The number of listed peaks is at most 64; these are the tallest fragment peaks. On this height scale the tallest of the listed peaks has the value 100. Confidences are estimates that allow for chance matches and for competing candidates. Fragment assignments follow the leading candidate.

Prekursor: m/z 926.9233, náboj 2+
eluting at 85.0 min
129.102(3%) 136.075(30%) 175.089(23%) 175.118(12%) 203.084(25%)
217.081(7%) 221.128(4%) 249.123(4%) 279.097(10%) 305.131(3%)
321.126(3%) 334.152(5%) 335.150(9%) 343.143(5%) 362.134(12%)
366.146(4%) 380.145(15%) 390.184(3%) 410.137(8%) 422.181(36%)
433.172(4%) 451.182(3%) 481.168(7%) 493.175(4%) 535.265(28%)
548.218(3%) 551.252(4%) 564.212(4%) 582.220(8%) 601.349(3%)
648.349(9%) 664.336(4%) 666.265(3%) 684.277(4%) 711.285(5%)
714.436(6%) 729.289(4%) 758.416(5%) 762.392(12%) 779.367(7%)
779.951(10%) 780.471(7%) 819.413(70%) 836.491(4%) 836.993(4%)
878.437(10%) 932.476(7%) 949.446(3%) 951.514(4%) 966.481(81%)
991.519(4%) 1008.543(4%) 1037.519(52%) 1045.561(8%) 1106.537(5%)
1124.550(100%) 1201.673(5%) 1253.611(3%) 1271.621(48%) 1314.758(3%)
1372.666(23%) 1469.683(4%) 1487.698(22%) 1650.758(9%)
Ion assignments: 175.118 -> y(1) +R, 335.150 -> y(2) +C[Carbamidomethyl], 422.181 -> y(3) +S, 535.265 -> y(4) +L, 648.349 -> y(5) +I, 762.392 -> y(6) +N, 819.413 -> y(7) +G, 966.481 -> y(8) +F, 1037.519 -> y(9) +A, 1124.550 -> y(10) +S, 1271.621 -> y(11) +F, 1372.666 -> y(12) +T, 1487.698 -> y(13) +D, 1650.758 -> y(14) +Y, 203.084 -> b(2) +AM, 366.146 -> b(3) +Y, 582.220 -> b(5) +DT, 729.289 -> b(6) +F, 949.446 -> y(8)-NH3, 1106.537 -> y(10)-H2O, 1253.611 -> y(11)-H2O, 1469.683 -> y(13)-H2O, 564.212 -> b(5)-H2O, 711.285 -> b(6)-H2O, 175.089 -> a(2), 217.081 -> internal DT, 221.128 -> internal TF-CO, 249.123 -> internal TF, 279.097 -> internal YD, 362.134 -> internal YDT-H2O, 380.145 -> internal YDT, 410.137 -> internal MYD, 451.182 -> internal DTFS, 136.075 -> Y immonium
Candidates: {"AMYDTFSAFGNILSC[Carbamidomethyl]R": "99%"}
Modifications: carbamidomethylation on C15; Formula: C81H121N21O25S2; Calculated mass: 1851.8284 Da; Precursor error: +2.0 ppm; Explained intensity: 82%; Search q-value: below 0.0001; Protein match: Polyadenylate-binding protein (100113726, A0A7M7J6Q0); Protein's organism: Nasonia vitripennis; Order not fixed by the main ion series: A1-M2

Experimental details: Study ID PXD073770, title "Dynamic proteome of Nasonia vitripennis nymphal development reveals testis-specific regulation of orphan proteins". This sample is of Nasonia vitripennis origin. Protease: trypsin. MS instrument: Q Exactive HF.